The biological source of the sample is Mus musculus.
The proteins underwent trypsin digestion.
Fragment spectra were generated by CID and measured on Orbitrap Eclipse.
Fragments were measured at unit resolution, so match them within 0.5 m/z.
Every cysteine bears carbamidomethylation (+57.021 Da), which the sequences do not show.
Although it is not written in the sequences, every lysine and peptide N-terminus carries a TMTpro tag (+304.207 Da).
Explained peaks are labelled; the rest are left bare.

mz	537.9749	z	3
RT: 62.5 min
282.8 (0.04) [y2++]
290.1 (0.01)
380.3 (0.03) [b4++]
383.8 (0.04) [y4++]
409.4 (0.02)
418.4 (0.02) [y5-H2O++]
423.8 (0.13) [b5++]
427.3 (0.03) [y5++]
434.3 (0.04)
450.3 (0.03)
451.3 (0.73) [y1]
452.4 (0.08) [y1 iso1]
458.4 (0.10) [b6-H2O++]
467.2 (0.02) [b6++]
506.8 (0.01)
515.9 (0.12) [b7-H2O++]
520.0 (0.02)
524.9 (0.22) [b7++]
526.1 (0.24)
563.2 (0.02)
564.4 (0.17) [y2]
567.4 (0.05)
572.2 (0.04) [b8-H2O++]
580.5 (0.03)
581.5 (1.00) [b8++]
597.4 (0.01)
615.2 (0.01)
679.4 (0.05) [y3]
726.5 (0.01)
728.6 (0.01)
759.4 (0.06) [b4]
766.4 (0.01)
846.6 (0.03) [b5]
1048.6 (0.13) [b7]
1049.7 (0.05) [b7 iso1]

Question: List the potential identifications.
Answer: EPDLSSDIK (prob. 0.99)

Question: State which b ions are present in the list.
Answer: b4, b5, b6, b7 and b8.